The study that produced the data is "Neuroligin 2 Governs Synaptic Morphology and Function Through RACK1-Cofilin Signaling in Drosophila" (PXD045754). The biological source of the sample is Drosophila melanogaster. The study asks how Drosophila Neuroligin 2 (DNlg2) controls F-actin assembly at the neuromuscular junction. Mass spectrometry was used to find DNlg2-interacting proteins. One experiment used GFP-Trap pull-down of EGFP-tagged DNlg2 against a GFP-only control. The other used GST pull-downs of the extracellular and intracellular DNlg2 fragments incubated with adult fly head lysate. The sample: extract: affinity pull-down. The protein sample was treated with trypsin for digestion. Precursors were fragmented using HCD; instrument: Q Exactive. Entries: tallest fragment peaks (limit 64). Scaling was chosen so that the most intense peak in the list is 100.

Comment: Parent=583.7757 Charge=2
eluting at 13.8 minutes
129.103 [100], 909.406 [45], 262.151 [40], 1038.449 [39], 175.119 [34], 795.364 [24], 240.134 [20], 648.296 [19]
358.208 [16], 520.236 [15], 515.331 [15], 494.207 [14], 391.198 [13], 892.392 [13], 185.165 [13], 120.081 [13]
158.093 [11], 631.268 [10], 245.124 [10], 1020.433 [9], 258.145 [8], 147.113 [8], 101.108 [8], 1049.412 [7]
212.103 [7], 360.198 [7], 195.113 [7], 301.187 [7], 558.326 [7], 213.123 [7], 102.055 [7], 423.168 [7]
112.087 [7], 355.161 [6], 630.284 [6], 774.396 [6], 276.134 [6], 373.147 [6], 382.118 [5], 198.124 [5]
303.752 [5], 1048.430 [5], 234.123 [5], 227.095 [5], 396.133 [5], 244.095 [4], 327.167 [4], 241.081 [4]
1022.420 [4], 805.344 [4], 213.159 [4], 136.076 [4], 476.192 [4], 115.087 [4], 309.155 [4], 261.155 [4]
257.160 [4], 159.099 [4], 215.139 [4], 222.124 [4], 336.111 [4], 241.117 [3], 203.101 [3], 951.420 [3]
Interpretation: KENFQEESR
Conf.: very strong, 99%
Runners-up: none
Modified residues: none
Elemental formula: C48H75N15O19
Monoisotopic mass: 1165.5364 Da
Precursor error: +0.4 ppm
Matched intensity: 50%
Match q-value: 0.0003
Source protein: Cytochrome P450 4g1 (Cyp4g1, Q9V3S0)
Protein positions: 277-285
Species: Drosophila melanogaster
Order not shown by the fragments: none
What each peak is:
a_1	101.108
immonium E	102.055
immonium R-17	112.087
immonium F	120.081
y_1-17	158.093
y_1	175.119
b_2-18	240.134
b_2-17	241.117
internal-EN	244.095
y_2-17	245.124
b_2	258.145
y_2	262.151
internal-FQ	276.134
b_3-17	355.161
y_3	391.198
y_4	520.236
b_5-17	630.284
y_5-17	631.268
y_5	648.296
y_6	795.364
y_7	909.406
y_8-18	1020.433
y_8	1038.449